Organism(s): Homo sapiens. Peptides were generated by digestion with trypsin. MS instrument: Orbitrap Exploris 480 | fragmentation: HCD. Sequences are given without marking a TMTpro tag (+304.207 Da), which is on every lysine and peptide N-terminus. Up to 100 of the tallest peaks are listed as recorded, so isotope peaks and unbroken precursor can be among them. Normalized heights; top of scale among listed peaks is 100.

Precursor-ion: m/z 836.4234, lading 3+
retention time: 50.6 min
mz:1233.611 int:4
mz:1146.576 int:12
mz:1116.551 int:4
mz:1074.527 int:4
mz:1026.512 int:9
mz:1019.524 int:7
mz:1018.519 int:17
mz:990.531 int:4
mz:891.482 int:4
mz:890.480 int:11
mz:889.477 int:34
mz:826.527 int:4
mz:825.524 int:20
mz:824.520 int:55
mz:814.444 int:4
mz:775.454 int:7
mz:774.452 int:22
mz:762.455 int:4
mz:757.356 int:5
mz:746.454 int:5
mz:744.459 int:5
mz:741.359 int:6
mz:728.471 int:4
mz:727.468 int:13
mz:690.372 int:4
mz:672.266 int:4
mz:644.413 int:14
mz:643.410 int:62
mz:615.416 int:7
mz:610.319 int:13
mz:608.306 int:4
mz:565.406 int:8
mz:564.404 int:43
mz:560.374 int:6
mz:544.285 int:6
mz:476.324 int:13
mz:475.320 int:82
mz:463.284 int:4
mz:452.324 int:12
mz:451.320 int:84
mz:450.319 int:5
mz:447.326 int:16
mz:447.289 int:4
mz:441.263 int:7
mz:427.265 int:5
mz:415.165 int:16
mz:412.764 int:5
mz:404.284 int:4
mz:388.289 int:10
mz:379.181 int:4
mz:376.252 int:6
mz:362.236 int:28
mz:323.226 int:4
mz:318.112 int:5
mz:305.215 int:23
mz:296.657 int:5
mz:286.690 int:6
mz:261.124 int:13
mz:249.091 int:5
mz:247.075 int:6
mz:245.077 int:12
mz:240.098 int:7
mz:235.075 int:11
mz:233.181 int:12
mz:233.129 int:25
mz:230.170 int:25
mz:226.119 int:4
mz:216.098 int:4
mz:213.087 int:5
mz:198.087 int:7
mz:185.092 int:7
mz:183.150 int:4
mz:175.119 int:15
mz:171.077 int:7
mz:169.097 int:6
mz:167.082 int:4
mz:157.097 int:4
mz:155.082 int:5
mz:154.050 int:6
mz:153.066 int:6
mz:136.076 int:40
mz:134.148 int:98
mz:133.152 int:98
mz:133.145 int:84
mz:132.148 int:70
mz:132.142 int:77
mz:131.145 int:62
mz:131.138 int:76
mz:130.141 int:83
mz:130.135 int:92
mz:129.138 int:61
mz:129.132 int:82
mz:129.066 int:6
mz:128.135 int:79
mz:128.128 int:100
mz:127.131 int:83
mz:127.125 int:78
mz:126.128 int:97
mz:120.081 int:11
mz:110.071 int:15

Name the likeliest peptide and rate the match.
GLPAMDEQSM[+15.9949]TSDPYIK (high)

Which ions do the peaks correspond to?
tag reporter 126.13, tag reporter 127.13, tag reporter 127.13, tag reporter 128.13, tag reporter 128.14, tag reporter 129.13, tag reporter 129.14, tag reporter 130.14, tag reporter 130.14, tag reporter 131.14, tag reporter 131.15, tag reporter 132.14, tag reporter 132.15, tag reporter 133.15, tag reporter 133.15, tag reporter 134.15, immonium Y 136.08, internal PA 169.10, internal DP-28 185.09, internal QS-18 198.09, internal DP 213.09, internal QS 216.10, internal PY-28 233.13, internal SM[+15.9949] 235.08, internal DE 245.08, internal MD 247.08, internal M[+15.9949]T 249.09, internal PY 261.12, whole tag 305.22, internal AMD 318.11, b1 362.24, y4(2+) 412.76, internal PAMD 415.17, a2 447.33, y1 451.32, y1 M+1 452.32, b2 475.32, b2 M+1 476.32, y2 564.40, y2 M+1 565.41, a4 615.42, b4 643.41, b4 M+1 644.41, internal PAMDEQ 672.27, y3 727.47, y3 M+1 728.47, a5 746.45, b5 774.45, b5 M+1 775.45, y4 824.52, y4 M+1 825.52, y4 M+2 826.53, b6 889.48, b6 M+1 890.48, b6 M+2 891.48, a7 990.53, b7 1018.52, b7 M+1 1019.52, b8 1146.58, b9 1233.61

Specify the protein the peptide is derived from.
Synaptotagmin-4 (SYT4, Q9H2B2), residues 179 to 195.

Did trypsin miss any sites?
Count: 0.

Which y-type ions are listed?
y1, y2, y3 and y4.

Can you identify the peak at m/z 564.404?
It is y2 at m/z 564.404: the last 2 residues (IK), charge 1+.